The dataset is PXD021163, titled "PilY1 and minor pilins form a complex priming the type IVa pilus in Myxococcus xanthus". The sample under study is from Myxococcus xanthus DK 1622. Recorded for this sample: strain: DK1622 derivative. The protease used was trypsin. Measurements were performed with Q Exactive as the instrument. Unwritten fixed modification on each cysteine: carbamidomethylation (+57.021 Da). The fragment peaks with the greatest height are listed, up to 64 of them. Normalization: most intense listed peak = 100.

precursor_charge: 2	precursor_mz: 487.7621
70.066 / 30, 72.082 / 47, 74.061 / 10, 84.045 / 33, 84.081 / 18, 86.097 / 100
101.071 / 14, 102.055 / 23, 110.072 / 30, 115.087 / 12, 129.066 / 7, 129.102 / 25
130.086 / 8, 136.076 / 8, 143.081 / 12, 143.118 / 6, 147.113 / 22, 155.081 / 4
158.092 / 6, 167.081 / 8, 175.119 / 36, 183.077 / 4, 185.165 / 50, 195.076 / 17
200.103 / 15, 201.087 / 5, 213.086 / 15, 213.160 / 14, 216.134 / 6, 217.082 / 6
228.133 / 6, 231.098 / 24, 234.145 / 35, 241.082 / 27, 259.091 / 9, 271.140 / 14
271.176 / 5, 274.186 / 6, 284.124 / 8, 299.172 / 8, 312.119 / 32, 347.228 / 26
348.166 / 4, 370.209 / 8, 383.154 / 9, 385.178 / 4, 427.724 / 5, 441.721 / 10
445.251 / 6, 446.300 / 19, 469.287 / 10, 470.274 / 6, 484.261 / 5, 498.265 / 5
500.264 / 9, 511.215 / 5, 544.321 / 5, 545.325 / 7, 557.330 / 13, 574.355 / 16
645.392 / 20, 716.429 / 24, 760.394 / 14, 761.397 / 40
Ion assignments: y1 147.113, y2 234.145, y3 347.228, y4 446.300, y5 574.355, y6 645.392, y7 716.429, b2 259.091, y1-18 129.102, y1-17 130.086, y2-18 216.134, y5-17 557.330, b2-18 241.082, b3-18 312.119, b4-18 383.154, b5-18 511.215, a1 102.055, a2 231.098, int(AA-28) 115.087, int(AA) 143.081, int(EA-18) 183.077, int(VL-28) 185.165, int(AQ) 200.103, int(EA) 201.087, int(VL) 213.160, int(QV) 228.133, int(AAQ) 271.140, int(AQV) 299.172, int(AAQV) 370.209, immonium V 72.082, immonium E-18 84.045, immonium K-17 84.081, immonium L/I 86.097, immonium Q 101.071
Possible peptides: {"EEAAQVLSK": 0.99}
Elemental formula: C41H71N11O16
Monoisotopic mass: 973.5080 Da
Precursor error: +1.7 ppm
Cleavages seen: 7 of 8
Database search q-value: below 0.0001
From protein: Uncharacterized protein (MXAN_3767, Q1D5X4)
Residues the ladder does not order: none